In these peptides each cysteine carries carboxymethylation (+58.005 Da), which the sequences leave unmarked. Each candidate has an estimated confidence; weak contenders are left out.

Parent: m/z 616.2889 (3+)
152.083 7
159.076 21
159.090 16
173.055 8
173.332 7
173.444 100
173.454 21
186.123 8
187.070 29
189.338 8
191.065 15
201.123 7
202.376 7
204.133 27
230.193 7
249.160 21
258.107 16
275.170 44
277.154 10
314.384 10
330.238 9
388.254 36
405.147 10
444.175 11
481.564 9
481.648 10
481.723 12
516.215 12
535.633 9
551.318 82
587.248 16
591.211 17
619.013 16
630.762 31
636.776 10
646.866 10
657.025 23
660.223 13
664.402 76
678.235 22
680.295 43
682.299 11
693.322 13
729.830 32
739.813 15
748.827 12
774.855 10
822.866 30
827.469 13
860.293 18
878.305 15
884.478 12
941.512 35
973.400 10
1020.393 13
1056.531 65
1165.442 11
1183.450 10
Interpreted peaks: y2 = 204.133, y3 = 275.170, y4 = 388.254, y5 = 551.318, y6 = 664.402, y7 = 827.469, y8 = 884.478, y9 = 941.512, y10 = 1056.531, b2 = 187.070, b3 = 258.107, b5 = 444.175, b6 = 591.211, b7 = 678.235, b11 = 1020.393, b12 = 1183.450, y2-18 = 186.123, b7-18 = 660.223, b12-18 = 1165.442, a2 = 159.076, internal-DG = 173.055, internal-SL = 201.123, internal-YL-28 = 249.160, internal-YL = 277.154
Ranked matches:
* GEADAM[Oxidation]SLDGGYLYIAGK, 0.99
Mass error: -0.3 ppm
Intensity explained: 51%
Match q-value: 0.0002
Measured neutral mass: 1845.845 Da
Order not shown by the fragments: G1-E2, D4-A5, G17-K18

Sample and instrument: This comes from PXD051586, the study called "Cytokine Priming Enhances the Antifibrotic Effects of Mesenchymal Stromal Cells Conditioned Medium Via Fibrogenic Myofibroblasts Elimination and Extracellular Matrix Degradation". Taxonomy: Homo sapiens. Sample details: strain: adipose-derived mesenchymal stromal cells; material: conditioned medium; treatment: none (resting); extract: proteins retained on 3 kDa filter. The sample was digested using trypsin. The instrument was Orbitrap Fusion.